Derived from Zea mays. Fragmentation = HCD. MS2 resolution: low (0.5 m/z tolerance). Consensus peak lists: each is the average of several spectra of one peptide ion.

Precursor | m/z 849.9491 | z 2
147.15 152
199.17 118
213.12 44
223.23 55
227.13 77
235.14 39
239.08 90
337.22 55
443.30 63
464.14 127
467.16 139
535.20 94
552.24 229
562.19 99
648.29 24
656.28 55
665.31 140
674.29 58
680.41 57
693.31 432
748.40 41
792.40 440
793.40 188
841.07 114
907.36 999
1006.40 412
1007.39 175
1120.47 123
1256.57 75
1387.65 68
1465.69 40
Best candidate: LLDTHLVPSSTATESK
Chance of being right: 99%
Other contenders: none
Elemental formula: C73H123N19O27
Monoisotopic mass: 1697.8836 Da
Share of listed intensity explained: 82%
Bonds covered: 8 of 15
Residues whose order the peaks leave open: D3-T4, H5-L6, P8-T11, T13-E14
Matched peaks:
147.15 y(1)+
464.14 y(4)+
535.20 y(5)+
907.36 y(9)+
1006.40 y(10)+
1256.57 y(12)+
227.13 b(2)+
443.30 b(4)+
693.31 b(6)+
792.40 b(7)+
1465.69 b(14)+
562.19 b(5)-H2O+
199.17 a(2)+
552.24 a(5)+
665.31 a(6)+
841.07 parent-H2O++
793.40 b(7)+ iso1
1007.39 y(10)+ iso1